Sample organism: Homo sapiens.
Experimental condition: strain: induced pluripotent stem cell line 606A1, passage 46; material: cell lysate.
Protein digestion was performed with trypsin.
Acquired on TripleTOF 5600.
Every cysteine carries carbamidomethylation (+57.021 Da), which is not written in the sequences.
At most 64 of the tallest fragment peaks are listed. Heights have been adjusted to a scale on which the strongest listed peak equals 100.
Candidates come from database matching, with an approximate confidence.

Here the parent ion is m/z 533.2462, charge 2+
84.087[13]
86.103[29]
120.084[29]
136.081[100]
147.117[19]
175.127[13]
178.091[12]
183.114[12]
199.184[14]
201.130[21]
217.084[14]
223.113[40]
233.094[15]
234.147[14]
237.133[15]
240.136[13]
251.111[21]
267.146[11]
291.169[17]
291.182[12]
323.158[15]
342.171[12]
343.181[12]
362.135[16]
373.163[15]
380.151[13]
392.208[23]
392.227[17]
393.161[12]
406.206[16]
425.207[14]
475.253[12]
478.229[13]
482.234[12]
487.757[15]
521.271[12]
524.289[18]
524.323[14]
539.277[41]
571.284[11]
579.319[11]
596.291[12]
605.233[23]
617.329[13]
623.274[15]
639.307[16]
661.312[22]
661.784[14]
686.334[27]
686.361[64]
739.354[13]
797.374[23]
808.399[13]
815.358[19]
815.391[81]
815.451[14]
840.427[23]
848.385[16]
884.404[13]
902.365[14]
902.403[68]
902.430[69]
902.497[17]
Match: YSEFFTGSK, almost certain, 99%
PTMs: none; Precursor error: -3.4 ppm; Explained intensity: 35%; Bonds covered: 7 of 8; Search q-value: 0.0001; From protein: 45 kDa calcium-binding protein (SDF4, Q9BRK5); Species: Homo sapiens; Measured neutral mass: 1064.478 Da
Fragment ions:
m/z 120.084: Imm-F
m/z 223.113: a2
m/z 233.094: b2-H2O
m/z 234.147: y2
m/z 291.169: y3
m/z 362.135: b3-H2O
m/z 380.151: b3
m/z 392.208: y4
m/z 521.271: y5-H2O
m/z 539.277: y5
m/z 686.361: y6
m/z 797.374: y7-H2O
m/z 815.391: y7
m/z 884.404: y8-H2O
m/z 902.430: y8